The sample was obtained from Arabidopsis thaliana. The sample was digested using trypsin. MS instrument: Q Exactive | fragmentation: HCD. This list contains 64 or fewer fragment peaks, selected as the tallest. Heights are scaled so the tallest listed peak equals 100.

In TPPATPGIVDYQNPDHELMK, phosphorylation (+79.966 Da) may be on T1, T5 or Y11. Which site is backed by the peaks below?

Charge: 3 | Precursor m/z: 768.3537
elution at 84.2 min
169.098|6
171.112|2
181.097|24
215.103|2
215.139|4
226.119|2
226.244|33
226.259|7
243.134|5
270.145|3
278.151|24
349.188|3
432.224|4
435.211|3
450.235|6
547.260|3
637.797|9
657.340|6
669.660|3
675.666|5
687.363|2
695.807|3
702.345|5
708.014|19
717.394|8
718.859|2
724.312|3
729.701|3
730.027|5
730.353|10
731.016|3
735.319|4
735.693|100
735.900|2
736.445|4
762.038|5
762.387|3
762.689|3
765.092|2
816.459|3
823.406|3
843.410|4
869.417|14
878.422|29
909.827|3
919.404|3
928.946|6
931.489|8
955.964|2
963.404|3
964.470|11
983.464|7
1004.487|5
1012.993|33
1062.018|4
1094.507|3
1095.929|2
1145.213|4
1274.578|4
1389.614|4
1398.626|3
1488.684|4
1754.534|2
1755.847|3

Judged by y16^2 at 928.946 and y18^2 at 1012.993, the fit is to T1 and not to T5. T1 fits y15^2 at 878.422, y17^2 at 964.470 and y18^2 at 1012.993; the alternative, Y11, fails to. The peptide is T[+79.9663]PPATPGIVDYQNPDHELMK; the site is T1.

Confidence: 0.99
Annotated peaks: 169.098 int. PA, 171.112 int. GI, 181.097 b2-98, 215.103 int. VD, 215.139 int. EL-28, 243.134 int. EL, 270.145 int. PAT, 278.151 y2, 349.188 b4-98, 435.211 y7^2, 450.235 b5-98, 547.260 y9-18^2, 637.797 y10^2, 657.340 y5, 675.666 y18^3, 708.014 y19^3, 717.394 b8-98, 735.693 precursor-98^3, 816.459 b9-98, 843.410 b16-98^2, 869.417 y7, 878.422 y15^2, 928.946 y16^2, 931.489 b10-98, 955.964 y17-17^2, 964.470 y17^2, 983.464 y8, 1004.487 y18-17^2, 1012.993 y18^2, 1094.507 y9-17, 1274.578 y10, 1389.614 y11, 1488.684 y12, 1755.847 y15